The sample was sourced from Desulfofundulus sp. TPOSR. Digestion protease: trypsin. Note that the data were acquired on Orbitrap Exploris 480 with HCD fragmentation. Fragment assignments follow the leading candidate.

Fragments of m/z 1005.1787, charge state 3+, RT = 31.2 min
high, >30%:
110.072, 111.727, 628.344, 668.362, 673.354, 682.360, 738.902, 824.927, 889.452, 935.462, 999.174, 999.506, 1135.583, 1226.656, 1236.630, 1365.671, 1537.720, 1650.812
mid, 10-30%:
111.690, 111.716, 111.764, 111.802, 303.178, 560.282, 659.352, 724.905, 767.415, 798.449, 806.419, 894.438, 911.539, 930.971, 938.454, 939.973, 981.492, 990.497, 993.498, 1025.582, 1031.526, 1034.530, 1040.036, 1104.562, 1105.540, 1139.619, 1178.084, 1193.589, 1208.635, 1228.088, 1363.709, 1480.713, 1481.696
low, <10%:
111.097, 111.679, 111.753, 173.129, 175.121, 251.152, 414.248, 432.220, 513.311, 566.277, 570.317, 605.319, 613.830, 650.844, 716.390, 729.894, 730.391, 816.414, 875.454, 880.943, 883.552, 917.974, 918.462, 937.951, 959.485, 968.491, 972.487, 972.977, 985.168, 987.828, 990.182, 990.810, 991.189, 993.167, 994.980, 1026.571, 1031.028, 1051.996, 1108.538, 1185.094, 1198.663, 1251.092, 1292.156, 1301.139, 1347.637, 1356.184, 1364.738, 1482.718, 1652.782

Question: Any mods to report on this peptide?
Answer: No, nothing to report.

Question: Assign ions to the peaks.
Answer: {"y1": 175.121, "y3": 303.178, "y4": 432.220, "y5": 560.282, "y6": 659.352, "y7": 806.419, "y8": 935.462, "y9": 1034.530, "y10": 1135.583, "y11": 1236.630, "y12": 1365.671, "y13": 1480.713, "y14": 1537.720, "y15": 1650.812, "y16^2": 894.438, "y17^2": 937.951, "y18^2": 994.980, "y19^2": 1051.996, "y20^2": 1108.538, "y22^2": 1193.589, "y23^2": 1251.092, "b4": 414.248, "b5": 513.311, "b6": 628.344, "b8": 798.449, "b9": 911.539, "b10": 1025.582, "b11": 1139.619, "b11^2": 570.317, "b12": 1226.656, "b12^2": 613.830, "b13": 1363.709, "b13^2": 682.360, "b14^2": 738.902, "b15^2": 767.415, "b16^2": 824.927, "b17^2": 889.452, "b18^2": 939.973, "b19^2": 990.497, "b20^2": 1040.036, "b21^2": 1104.562, "b22^2": 1178.084, "b25^2": 1356.184, "b12-H2O": 1208.635, "b12-NH3^2": 605.319, "b13-H2O^2": 673.354, "b14-H2O^2": 729.894, "b14-NH3^2": 730.391, "b16-NH3^2": 816.414, "b17-NH3^2": 880.943, "b18-H2O^2": 930.971, "b19-H2O^2": 981.492, "b20-H2O^2": 1031.028, "b20-NH3^2": 1031.526, "a2": 173.129, "a12": 1198.663, "precursor-H2O^3": 999.174, "precursor-NH3^3": 999.506, "internal HL": 251.152, "immonium H": 110.072, "y17^2 13C": 938.454}

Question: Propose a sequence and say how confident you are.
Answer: SLGRVDGLINNSHLGDETTVEFVQEGAR [0.99]

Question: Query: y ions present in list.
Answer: y1, y3, y4, y5, y6, y7, y8, y9, y10, y11, y12, y13, y14, y15, y16, y17, y18, y19, y20, y22 and y23.

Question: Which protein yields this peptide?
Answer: ATP synthase (SAMN02745219_02099, A0A1M6HU19, Desulfofundulus thermosubterraneus), residues 152 to 179.